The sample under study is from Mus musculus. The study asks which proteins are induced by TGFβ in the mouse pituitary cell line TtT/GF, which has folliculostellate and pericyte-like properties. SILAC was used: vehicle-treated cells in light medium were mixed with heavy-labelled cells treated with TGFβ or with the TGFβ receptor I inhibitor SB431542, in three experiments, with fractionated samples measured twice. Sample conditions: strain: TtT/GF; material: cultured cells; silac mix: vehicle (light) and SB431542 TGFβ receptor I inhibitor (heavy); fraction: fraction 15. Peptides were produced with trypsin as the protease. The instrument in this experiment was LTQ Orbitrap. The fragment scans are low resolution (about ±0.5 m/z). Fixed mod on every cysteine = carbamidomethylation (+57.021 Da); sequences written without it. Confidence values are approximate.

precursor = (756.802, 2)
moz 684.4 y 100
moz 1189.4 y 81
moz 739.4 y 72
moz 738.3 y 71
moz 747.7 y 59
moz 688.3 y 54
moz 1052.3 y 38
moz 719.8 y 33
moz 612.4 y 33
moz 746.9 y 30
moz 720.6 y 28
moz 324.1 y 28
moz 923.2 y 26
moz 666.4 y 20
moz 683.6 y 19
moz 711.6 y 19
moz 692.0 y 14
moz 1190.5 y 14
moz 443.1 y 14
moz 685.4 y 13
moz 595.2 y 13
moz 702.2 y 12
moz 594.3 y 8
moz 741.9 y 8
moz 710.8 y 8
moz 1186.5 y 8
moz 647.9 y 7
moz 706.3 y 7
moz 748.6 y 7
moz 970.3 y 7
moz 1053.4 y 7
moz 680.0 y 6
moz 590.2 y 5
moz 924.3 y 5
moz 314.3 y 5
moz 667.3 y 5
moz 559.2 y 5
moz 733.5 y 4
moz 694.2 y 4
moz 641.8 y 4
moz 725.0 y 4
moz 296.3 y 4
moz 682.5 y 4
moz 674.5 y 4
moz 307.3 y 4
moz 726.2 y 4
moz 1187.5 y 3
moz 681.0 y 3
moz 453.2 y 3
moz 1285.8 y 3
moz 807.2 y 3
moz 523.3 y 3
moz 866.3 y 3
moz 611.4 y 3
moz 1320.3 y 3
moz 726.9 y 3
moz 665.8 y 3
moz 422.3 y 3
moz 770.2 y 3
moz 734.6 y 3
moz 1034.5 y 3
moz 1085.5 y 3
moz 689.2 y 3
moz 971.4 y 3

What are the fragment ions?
{"1189.4": "y9", "747.7": "precursor-H2O^2", "688.3": "y10^2", "1052.3": "y8", "324.1": "b2", "923.2": "y7", "1190.5": "y9+i", "443.1": "b3-H2O", "595.2": "y9^2", "706.3": "y5", "1053.4": "y8+i", "590.2": "b4", "924.3": "y7+i", "559.2": "y4", "807.2": "b6", "866.3": "y6", "422.3": "y3", "1034.5": "y8-H2O"}

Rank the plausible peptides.
* HWHEGCFHCSR (99%)

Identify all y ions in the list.
y3, y4, y5, y6, y7, y8, y9 and y10.

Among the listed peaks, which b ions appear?
b2, b4 and b6.

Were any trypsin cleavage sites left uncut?
No.

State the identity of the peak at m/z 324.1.
Ion: b2. m/z: 324.1. Corresponds to the first 2 residues (HW), charge 1+.